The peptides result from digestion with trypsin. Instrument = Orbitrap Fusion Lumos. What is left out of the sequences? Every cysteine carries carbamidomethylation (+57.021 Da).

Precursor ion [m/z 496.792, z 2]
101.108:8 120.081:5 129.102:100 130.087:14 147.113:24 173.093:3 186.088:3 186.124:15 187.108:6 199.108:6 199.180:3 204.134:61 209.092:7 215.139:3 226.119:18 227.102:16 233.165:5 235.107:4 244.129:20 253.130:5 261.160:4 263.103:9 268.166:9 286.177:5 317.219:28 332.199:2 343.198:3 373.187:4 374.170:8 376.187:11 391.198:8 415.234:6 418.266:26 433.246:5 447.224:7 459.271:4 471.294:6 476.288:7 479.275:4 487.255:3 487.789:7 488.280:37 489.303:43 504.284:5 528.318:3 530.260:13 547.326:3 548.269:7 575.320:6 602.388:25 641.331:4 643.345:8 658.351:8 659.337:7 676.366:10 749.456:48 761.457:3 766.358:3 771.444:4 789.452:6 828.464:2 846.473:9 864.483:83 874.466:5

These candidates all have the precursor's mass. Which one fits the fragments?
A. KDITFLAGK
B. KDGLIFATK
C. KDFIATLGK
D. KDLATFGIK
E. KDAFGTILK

It is C, KDFIATLGK.

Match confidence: high, 99%
Fragment assignments: 101.108 -> a1 | 120.081 -> immonium F | 129.102 -> y1-18 | 130.087 -> y1-17 | 147.113 -> y1 | 173.093 -> internal-AT | 186.124 -> y2-18 | 187.108 -> y2-17 | 204.134 -> y2 | 215.139 -> internal-TL | 226.119 -> b2-18 | 227.102 -> b2-17 | 233.165 -> internal-FI-28 | 235.107 -> internal-DF-28 | 244.129 -> b2 | 261.160 -> internal-FI | 263.103 -> internal-DF | 268.166 -> internal-IAT-18 | 286.177 -> internal-IAT | 317.219 -> y3 | 332.199 -> internal-FIA | 343.198 -> internal-ATLG | 373.187 -> b3-18 | 374.170 -> b3-17 | 376.187 -> internal-DFI | 391.198 -> b3 | 418.266 -> y4 | 433.246 -> internal-FIAT | 447.224 -> internal-DFIA | 471.294 -> y5-18 | 476.288 -> a4 | 487.255 -> b4-17 | 487.789 -> precursor-18^2 | 488.280 -> precursor-17^2 | 489.303 -> y5 | 504.284 -> b4 | 547.326 -> a5 | 575.320 -> b5 | 602.388 -> y6 | 658.351 -> b6-18 | 659.337 -> b6-17 | 676.366 -> b6 | 749.456 -> y7 | 761.457 -> a7 | 771.444 -> b7-18 | 789.452 -> b7 | 828.464 -> b8-18 | 846.473 -> b8 | 864.483 -> y8